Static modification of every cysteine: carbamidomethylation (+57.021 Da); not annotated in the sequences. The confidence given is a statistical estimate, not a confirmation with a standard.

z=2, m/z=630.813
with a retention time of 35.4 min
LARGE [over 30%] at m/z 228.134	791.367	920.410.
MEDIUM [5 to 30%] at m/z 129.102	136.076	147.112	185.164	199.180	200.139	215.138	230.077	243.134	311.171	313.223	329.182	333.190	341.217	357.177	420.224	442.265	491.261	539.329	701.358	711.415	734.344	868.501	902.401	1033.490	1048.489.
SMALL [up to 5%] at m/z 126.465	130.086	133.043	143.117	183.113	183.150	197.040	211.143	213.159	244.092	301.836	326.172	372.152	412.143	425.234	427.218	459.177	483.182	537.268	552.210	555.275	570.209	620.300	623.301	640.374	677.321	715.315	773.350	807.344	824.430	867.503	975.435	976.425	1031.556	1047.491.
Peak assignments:
- y1+ +K, 147.112
- y2+ +W, 333.190
- y3+ +S, 420.224
- y4+ +A, 491.261
- y5+ +E, 620.300
- y6+ +G, 677.321
- y7+ +G, 734.344
- y8+ +G, 791.367
- y9+ +E, 920.410
- y10+ +I, 1033.490
- b3+ +GGI, 228.134
- b4+ +I, 341.217
- y1-H2O+, 129.102
- y1-NH3+, 130.086
- y8-H2O+, 773.350
- y9-H2O+, 902.401
- a3+, 200.139
- a4+, 313.223
- internal IE-CO, 215.138
- internal IE, 243.134
- internal EGG, 244.092
- internal IEGG, 357.177
Suggested sequence: GGIIEGGGEASWK [99%]
Molecular formula: C55H85N15O19; Backbone bonds with an ion: 10 of 12; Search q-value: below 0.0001; Source protein: TAP42 protein (SMACR_00948, A0A8S8ZRS1); Taxon: Sordaria macrospora; Measured neutral mass: 1259.611 Da

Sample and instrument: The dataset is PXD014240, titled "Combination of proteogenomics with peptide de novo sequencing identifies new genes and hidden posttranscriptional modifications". The sample was obtained from Sordaria macrospora. Sample details: strain: R19027 (wild type); genotype: wild type; genome: PRJNA391581; material: mycelium; time: 7 days; medium: BMM liquid medium; method: trypsin digestion, pH 8. enzyme=trypsin.